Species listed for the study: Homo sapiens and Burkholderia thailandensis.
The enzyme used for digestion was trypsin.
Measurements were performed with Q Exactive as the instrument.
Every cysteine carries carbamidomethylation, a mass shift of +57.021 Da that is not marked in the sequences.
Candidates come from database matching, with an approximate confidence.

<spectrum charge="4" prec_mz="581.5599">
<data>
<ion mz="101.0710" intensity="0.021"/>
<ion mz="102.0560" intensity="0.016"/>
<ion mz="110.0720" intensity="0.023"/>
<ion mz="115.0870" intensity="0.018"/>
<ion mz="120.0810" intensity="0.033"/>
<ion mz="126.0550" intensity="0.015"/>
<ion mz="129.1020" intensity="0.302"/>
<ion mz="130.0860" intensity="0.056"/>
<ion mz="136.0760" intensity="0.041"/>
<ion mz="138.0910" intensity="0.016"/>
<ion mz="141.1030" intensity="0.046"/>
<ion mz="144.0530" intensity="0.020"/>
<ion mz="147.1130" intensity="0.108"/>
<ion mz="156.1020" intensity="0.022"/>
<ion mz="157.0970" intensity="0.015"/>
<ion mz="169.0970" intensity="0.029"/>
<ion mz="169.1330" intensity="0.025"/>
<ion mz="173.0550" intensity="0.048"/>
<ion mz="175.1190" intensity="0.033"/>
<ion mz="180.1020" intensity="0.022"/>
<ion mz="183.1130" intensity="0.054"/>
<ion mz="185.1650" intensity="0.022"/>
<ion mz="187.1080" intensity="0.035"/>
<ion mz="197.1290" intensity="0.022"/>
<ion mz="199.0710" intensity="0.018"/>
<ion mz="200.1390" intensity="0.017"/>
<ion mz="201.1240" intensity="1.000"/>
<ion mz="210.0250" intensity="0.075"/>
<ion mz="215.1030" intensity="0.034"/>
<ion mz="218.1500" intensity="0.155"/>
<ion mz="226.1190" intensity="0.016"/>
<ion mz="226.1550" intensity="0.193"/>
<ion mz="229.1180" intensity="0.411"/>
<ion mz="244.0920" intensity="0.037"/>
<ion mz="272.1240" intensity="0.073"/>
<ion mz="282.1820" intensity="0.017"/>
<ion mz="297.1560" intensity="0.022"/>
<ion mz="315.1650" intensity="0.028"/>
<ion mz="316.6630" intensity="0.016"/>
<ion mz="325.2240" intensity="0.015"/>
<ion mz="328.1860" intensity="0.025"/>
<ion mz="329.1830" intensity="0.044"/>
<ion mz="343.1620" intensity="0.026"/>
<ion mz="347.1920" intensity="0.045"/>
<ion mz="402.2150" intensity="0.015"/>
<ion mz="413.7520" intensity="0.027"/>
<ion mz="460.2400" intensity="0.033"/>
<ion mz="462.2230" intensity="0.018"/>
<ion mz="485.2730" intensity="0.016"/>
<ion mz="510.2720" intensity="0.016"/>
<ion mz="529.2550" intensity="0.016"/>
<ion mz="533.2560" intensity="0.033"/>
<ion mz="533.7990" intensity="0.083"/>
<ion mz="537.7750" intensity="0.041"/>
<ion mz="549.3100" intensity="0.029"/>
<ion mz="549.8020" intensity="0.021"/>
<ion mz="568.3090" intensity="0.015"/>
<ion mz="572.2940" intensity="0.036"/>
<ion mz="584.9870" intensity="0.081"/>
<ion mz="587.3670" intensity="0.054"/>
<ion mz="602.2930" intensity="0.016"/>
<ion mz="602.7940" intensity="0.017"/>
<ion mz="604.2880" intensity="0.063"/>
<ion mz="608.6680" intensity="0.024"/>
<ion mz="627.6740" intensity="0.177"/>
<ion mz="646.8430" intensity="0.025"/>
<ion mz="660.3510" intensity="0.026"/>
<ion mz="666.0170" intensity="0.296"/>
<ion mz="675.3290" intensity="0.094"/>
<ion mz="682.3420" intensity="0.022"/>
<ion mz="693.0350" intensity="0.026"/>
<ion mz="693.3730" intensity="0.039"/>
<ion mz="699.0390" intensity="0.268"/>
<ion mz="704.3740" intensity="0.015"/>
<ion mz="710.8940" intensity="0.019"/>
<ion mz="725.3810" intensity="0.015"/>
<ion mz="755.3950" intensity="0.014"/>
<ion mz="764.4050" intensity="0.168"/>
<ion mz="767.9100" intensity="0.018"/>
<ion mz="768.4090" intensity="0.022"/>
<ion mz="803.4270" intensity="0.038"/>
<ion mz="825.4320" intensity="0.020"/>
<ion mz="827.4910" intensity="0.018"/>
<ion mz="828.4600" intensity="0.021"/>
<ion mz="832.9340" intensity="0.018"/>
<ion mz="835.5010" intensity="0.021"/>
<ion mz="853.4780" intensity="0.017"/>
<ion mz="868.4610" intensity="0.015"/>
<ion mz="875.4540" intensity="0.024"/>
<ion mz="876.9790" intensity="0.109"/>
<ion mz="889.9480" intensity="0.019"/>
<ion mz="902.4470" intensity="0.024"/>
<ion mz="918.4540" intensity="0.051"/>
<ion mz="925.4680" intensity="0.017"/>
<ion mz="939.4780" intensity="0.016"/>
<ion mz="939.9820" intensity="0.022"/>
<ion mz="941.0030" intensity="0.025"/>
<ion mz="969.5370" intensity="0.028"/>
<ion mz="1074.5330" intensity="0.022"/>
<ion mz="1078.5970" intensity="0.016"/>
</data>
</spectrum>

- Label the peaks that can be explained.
  102.0560 → E immonium
129.1020 → y1-H2O
130.0860 → y1-NH3
141.1030 → int AP-CO
147.1130 → y1
157.0970 → int GV
169.0970 → int AP
169.1330 → int PV-CO
173.0550 → int DG
187.1080 → int VD-CO
197.1290 → int PV
200.1390 → y2-H2O
201.1240 → a2
215.1030 → int VD
218.1500 → y2
226.1190 → int GAP
226.1550 → int PK
229.1180 → b2
244.0920 → int DGA
272.1240 → int VDG
297.1560 → int KEG-H2O
315.1650 → int KEG
325.2240 → int KPV
328.1860 → b3
329.1830 → y3-H2O
343.1620 → int VDGA
347.1920 → y3
402.2150 → y8++
462.2230 → y4
533.2560 → y5
537.7750 → y11++
584.9870 → y17+++
602.2930 → y12++
602.7940 → y12++ 13C
604.2880 → y6
608.6680 → y18+++
627.6740 → y19+++
666.0170 → y20+++
675.3290 → y7
699.0390 → y21+++
755.3950 → y15-H2O++
764.4050 → y15++
803.4270 → y8
828.4600 → y16++
868.4610 → y17-NH3++
875.4540 → b9-H2O
876.9790 → y17++
918.4540 → y9
941.0030 → y19++
1074.5330 → y11

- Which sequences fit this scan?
  DLVDGAPKPVKEGVDKAAADEAK
Confidence in the match: 99%

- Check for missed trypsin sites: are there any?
  Cleavage did not occur after K11 and K16; the total is 2.